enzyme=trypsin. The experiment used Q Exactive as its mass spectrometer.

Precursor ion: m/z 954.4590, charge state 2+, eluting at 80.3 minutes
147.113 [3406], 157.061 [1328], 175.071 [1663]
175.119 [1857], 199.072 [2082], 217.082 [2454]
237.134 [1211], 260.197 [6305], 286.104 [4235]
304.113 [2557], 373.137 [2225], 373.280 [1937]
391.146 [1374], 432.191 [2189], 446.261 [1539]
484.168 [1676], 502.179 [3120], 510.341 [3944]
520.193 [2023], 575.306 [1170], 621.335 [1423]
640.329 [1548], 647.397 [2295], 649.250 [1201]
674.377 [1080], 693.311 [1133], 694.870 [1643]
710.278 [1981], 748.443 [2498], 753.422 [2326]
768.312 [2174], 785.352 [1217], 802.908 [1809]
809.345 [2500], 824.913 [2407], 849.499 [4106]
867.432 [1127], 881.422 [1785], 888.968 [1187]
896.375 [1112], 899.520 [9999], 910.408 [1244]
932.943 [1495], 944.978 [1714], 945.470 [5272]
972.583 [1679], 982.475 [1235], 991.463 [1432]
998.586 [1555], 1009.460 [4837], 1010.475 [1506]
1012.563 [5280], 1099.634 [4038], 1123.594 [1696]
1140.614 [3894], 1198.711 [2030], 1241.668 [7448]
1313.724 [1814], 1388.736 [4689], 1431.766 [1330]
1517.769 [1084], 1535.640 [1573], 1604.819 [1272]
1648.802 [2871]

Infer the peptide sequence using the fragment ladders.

Given a precursor m/z of 954.4590 and a charge of 2+, the neutral mass equals 1906.903 Da.

Beginning at water plus a proton (19.018), read the y ions from the C-terminus:
y1 147.113: +128.095 = K
y2 260.197: +113.084 = L/I
y3 373.280: +113.083 = L/I
y4 510.341: +137.061 = H
y5 647.397: +137.056 = H
y6 748.443: +101.046 = T
y7 849.499: +101.056 = T
y8 1012.563: +163.064 = Y
y9 1140.614: +128.051 = Q
y10 1241.668: +101.054 = T
y11 1388.736: +147.068 = F
y12 1517.769: +129.033 = E
y13 1604.819: +87.050 = S
End of the y ladder to MH+: 303.09 = a gap of unknown composition

Reading from the N-terminal end, the b series starts at a proton (1.007):
b2 175.071: +174.064 = tentatively A + C, or S + S, order unknown
b3 304.113: +129.042 = E
b4 391.146: +87.033 = S
b5 520.193: +129.047 = E
b7 768.312: +248.119 = tentatively F + T, order unknown
b8 896.375: +128.063 = Q
b? 1535.640: +639.265 = a gap of unknown composition
Taking water and the last b ion from MH+ leaves 354.26 = a gap of unknown composition

Partial sequence: <174.064>ESEFTQYTTHHLLK. Any L could be I.

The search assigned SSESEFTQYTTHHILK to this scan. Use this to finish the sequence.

174.064 Da is SS, whose residues add up to 174.064.
The peptide's calculated mass is 1906.906 Da.

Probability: 0.99
Identified fragments:
| m/z | ion |
|---|---|
| 147.113 | y1 |
| 157.061 | b2-H2O |
| 175.071 | b2 |
| 199.072 | internal SE-H2O |
| 217.082 | internal SE |
| 260.197 | y2 |
| 286.104 | b3-H2O |
| 304.113 | b3 |
| 373.137 | b4-H2O |
| 373.280 | y3 |
| 391.146 | b4 |
| 502.179 | b5-H2O |
| 510.341 | y4 |
| 520.193 | b5 |
| 621.335 | y10^2+ |
| 647.397 | y5 |
| 649.250 | b6-H2O |
| 694.870 | y11^2+ |
| 748.443 | y6 |
| 768.312 | b7 |
| 802.908 | y13^2+ |
| 849.499 | y7 |
| 867.432 | y14^2+ |
| 881.422 | b15^2+ |
| 896.375 | b8 |
| 945.470 | precursor-H2O^2+ |
| 1012.563 | y8 |
| 1123.594 | y9-NH3 |
| 1140.614 | y9 |
| 1241.668 | y10 |
| 1388.736 | y11 |
| 1517.769 | y12 |
| 1535.640 | b13 |
| 1604.819 | y13 |